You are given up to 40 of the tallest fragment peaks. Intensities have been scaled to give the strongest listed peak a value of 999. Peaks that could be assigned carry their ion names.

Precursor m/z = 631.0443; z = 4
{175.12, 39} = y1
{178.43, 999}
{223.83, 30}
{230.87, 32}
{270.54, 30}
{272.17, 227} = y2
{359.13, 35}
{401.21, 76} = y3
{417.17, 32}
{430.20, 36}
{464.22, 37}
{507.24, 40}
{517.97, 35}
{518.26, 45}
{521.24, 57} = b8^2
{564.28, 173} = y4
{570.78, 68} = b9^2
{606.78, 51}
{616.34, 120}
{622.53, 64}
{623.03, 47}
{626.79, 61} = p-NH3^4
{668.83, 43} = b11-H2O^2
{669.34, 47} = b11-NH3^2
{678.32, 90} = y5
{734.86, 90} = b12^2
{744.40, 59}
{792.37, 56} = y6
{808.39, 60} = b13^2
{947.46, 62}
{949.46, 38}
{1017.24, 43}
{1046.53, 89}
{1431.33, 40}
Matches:
* (fo)-DQTIRFDHVITNM(ox)NNNYEPR (prob. 0.40)
* DQT(fo)IRFDHVITNM(ox)NNNYEPR (prob. 0.40)

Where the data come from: The sample is from Homo sapiens. Protease: trypsin. Instrument and fragmentation method: Orbitrap Fusion Lumos, HCD.